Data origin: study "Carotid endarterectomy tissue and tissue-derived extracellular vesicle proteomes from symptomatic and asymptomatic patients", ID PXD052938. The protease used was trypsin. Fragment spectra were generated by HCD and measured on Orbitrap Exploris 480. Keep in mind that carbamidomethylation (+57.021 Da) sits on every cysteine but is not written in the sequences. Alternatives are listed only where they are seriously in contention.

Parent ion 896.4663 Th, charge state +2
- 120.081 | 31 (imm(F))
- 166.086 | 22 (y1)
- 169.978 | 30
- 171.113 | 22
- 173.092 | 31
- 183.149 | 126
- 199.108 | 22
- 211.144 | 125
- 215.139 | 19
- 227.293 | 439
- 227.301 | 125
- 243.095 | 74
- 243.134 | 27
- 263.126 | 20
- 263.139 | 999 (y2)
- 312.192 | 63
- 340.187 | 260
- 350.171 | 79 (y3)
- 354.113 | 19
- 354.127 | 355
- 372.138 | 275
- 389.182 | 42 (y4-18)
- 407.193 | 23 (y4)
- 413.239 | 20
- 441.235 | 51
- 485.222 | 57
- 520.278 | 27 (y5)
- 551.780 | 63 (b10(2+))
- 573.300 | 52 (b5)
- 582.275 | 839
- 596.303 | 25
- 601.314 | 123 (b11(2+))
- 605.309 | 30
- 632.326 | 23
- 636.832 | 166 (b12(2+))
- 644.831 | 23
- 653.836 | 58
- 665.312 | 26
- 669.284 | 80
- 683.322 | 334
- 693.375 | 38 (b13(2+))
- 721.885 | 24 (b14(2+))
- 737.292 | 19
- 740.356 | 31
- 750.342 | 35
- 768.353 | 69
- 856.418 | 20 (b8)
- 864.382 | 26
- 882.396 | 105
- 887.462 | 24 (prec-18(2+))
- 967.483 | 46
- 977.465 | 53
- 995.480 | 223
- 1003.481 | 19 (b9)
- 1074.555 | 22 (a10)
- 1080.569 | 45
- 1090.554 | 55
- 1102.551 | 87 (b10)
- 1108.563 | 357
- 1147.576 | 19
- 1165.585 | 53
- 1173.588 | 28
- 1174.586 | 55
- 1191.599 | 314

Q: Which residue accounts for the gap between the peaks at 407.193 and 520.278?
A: Gap: 113.085 | Match: leucine or isoleucine (L/I) | Residue mass: 113.084

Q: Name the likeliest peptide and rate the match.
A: SSELRPGEFVVAIGSPF (confidence 99%)

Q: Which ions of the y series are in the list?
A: y1, y2, y3, y4 and y5.